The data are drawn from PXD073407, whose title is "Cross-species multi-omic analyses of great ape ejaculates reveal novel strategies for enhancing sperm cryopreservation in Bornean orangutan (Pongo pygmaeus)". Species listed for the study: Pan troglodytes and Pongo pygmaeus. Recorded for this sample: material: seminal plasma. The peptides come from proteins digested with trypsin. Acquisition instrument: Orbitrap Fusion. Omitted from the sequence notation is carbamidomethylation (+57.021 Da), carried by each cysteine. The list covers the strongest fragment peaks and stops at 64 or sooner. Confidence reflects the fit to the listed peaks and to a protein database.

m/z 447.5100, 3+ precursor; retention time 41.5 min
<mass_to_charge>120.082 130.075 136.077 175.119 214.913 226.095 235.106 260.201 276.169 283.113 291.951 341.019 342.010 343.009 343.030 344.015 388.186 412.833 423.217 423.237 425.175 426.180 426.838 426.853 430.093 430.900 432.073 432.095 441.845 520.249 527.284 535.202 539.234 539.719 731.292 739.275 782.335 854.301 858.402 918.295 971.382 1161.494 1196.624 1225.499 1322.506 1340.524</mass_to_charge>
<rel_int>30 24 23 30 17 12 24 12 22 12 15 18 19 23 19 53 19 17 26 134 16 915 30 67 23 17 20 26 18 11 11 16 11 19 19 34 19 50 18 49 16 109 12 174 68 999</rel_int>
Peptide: DFM(+15.99)IQGGDFTR plus a calcium ion in place of two protons (+37.947 Da), site not determined [probable, 90%]
From protein: Peptidyl-prolyl cis-trans isomerase (PPIB, A0A6D2WXC6)
Position in protein: 99-109
Identified fragments:
- 175.119: y1
- 276.169: y2
- 423.237: y3
- 539.719: y9^2
- 1225.499: y10
- 918.295: b8
- 130.075: y2-NH3^2
- 1161.494: y10-CH4SO
- 854.301: b8-CH4SO
- 235.106: a2
- 426.180: prec-CH4SO^3
- 441.845: prec-NH3^3
- 1340.524: prec
- 120.082: Imm-F